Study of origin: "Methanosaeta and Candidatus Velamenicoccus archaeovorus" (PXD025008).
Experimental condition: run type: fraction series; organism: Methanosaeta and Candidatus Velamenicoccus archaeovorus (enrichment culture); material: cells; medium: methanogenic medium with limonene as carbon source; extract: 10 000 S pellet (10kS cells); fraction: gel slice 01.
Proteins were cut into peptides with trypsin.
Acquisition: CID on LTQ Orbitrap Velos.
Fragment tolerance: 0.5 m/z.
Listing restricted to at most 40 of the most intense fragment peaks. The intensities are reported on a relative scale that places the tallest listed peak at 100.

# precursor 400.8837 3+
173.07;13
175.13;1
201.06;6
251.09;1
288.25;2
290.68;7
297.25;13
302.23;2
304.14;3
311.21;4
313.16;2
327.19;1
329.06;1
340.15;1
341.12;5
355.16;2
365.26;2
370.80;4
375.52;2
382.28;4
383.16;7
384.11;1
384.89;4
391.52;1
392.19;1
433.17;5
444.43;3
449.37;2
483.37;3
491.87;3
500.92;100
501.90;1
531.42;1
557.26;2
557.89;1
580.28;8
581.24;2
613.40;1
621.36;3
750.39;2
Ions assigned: 304.14 (y2 +ER), 433.17 (y3 +E), 580.28 (y4 +F), 444.43 (y7²⁺ +HGI), 500.92 (y8²⁺ +I), 201.06 (b2 +SL), 621.36 (b6), 311.21 (b6²⁺), 384.89 (b7²⁺ +F), 491.87 (y8-H2O²⁺), 173.07 (a2), 581.24 (y4 iso1)
Candidate sequences:
1. SLIHGIFEER: 0.99
Precursor error: -0.5 ppm; Matched intensity: 67%; Bonds covered: 5 of 9